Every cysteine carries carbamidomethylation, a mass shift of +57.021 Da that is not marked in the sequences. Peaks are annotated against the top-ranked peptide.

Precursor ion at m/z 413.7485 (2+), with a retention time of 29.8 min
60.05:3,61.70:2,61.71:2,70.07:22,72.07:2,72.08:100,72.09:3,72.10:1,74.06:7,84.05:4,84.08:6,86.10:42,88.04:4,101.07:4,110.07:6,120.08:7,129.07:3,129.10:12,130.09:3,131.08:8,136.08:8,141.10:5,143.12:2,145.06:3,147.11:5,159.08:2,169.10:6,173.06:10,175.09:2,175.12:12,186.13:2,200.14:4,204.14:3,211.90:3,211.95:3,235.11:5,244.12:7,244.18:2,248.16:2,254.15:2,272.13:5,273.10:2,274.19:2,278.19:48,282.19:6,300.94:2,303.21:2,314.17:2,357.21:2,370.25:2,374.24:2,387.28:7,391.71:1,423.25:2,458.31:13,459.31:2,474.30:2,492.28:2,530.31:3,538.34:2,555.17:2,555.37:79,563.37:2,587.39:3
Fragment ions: y1 +R 175.12, y2 +V 274.19, y3 +L 387.28, y4 +A 458.31, y5 +P 555.37, y5++ 278.19, b2 +DG 173.06, b3 +V 272.13, y3-NH3 370.25, y5-NH3 538.34, a1 88.04, a2 145.06, int. PA-CO 141.10, int. PA 169.10, int. GVP 254.15, int. PAL 282.19, P immonium 70.07, V immonium 72.08, L/I immonium 86.10
Proposed peptide: DGVPALVR
Conf.: confident, 99%
Other candidates: none close
Modified residues: none; Elemental formula: C36H63N11O11; Mass error: +14.0 ppm; Share of listed intensity explained: 70%; Source protein: Catenin delta-1 (CTNND1, O60716); Position in protein: 451-458; Order taken from the database: D1-G2

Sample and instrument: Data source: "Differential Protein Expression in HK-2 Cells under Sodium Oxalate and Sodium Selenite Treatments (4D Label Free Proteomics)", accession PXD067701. The sample was prepared from Homo sapiens. Urea lysis, FASP trypsin digestion; nanoLC (EASY nLC 1200, 30 cm C18, 150 min gradient) on Q Exactive HF-X, data-dependent acquisition, HCD top 60. Sample details: strain: HK-2; material: cells; treatment: sodium oxalate. The peptides result from digestion with trypsin. Frag. method: HCD.